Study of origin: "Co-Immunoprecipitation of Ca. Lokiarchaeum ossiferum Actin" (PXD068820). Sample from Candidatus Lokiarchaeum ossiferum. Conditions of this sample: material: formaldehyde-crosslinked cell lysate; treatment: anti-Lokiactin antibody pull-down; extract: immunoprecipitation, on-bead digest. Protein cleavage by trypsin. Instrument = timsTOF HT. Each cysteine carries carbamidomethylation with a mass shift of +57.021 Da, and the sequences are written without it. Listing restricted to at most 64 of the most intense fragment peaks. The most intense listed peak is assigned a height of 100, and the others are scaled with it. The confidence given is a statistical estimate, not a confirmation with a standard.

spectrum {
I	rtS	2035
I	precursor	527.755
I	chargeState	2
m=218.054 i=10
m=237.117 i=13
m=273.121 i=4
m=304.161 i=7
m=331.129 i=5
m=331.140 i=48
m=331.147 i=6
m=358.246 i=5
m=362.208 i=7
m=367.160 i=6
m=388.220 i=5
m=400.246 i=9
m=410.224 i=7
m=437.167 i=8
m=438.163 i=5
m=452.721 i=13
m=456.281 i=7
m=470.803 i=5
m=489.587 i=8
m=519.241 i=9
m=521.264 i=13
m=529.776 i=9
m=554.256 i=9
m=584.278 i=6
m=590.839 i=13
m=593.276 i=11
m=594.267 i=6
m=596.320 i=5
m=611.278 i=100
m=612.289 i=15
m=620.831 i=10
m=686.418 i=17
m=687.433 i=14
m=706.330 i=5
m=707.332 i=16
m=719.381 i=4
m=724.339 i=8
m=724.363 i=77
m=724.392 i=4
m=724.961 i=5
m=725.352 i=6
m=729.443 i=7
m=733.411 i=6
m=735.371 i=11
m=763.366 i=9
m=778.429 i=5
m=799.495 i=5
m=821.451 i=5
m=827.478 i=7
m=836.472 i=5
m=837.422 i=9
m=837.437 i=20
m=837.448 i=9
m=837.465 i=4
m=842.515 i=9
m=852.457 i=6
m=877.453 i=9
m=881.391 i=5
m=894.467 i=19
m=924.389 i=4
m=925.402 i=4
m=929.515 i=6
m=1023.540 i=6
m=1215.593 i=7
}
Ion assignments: {"554.256": "y4", "611.278": "y5", "724.363": "y6", "837.448": "y7", "894.467": "y8", "331.140": "b3", "273.121": "y2-NH3", "707.332": "y6-NH3", "410.224": "y7-H2O^2+", "519.241": "parent-NH3^2+", "437.167": "int GTYD"}
Putative peptide: CGLLGTYDR
P(correct): 0.99
Modifications: only the fixed ones | Theoretical neutral mass: 1053.4913 Da | Bonds covered: 5 of 8 | Organism: Candidatus Lokiarchaeum